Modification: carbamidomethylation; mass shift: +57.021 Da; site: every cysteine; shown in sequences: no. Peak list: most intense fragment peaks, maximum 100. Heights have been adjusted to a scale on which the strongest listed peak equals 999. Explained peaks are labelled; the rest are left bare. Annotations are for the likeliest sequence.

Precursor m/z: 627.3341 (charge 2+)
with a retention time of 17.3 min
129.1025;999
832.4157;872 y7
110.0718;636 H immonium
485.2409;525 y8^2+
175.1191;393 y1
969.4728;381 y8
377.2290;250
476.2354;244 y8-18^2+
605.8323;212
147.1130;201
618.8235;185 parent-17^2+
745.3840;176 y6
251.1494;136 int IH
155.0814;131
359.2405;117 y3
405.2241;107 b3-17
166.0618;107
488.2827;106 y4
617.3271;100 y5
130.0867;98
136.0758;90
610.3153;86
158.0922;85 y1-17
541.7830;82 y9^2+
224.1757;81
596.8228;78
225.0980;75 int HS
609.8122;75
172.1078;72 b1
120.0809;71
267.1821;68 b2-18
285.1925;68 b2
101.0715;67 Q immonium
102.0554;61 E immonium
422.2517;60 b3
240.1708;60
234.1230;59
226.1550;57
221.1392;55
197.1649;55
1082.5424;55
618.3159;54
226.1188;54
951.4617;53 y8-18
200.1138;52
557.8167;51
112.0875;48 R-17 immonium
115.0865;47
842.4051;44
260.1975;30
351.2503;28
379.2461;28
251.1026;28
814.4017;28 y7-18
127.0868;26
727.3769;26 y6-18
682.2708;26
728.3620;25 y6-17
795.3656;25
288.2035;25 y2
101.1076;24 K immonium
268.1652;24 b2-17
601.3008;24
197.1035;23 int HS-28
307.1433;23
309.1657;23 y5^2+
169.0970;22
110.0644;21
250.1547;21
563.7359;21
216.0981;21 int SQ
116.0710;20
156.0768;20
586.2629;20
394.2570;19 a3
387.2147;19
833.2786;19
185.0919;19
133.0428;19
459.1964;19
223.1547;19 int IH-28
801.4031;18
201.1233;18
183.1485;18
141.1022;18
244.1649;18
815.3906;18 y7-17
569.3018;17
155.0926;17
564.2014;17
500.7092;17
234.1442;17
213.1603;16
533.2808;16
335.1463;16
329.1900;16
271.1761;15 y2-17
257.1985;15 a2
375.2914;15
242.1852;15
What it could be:
#1 (carb)-KIHSQEEALR	confident
PTMs: carbamylation on the N-terminus | Share of listed intensity explained: 57% | Bond coverage: 9 of 9 | Residues whose order the peaks leave open: none

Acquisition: Derived from Homo sapiens. Sample details: material: lung tissue; clinical group: lung squamous cell carcinoma tumor; method: label-free LC-MS/MS, Q Exactive, basic reversed-phase fractionation; fraction: bRPLC fraction 11. The proteins had been digested by trypsin. Fragmentation was done with HCD.